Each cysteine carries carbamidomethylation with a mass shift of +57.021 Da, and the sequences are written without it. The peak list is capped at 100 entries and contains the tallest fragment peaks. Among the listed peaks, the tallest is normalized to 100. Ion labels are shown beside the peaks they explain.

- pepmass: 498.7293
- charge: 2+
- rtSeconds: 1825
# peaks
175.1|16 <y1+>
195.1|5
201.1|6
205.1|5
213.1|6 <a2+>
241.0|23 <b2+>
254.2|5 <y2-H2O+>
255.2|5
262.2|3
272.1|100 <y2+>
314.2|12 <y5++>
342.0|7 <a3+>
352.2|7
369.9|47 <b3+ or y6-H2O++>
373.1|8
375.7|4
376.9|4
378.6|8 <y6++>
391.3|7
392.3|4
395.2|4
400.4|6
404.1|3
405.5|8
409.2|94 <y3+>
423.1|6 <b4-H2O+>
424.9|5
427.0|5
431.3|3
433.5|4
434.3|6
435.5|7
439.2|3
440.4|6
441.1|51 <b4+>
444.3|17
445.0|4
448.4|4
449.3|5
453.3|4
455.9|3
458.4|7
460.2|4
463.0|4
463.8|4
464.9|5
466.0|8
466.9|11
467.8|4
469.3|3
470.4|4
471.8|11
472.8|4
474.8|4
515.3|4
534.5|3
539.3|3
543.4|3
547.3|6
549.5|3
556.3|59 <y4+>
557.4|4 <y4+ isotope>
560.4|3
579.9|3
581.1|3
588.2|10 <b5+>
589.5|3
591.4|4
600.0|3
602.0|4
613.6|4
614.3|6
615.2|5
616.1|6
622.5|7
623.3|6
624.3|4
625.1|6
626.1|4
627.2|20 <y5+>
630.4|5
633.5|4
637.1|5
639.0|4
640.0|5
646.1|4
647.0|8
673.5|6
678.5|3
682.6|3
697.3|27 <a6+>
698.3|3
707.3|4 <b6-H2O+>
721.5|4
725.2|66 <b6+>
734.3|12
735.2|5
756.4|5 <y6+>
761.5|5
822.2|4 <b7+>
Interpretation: [Gln->pyro-Glu]-QEEAFHPR
Certainty: almost certain, 99%
Lower-ranked matches: nothing close
Modified residues: cyclisation to pyroglutamate on the N-terminus; Calculated mass: 995.4461 Da; Precursor mass error: -2.1 ppm; Bonds covered: 6 of 7; Observed mass: 995.444 Da; Order not shown by the fragments: Q1-E2

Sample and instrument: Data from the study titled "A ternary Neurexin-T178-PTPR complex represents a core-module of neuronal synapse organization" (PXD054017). The study covers Mus musculus and Rattus norvegicus. The sample: material: brain membrane fraction; treatment: affinity purification with anti-NRX1A; method: Orbitrap Elite, CID top10. enzyme=trypsin. Fragmentation mode: CID. Fragments were measured at unit resolution, so match them within 0.5 m/z.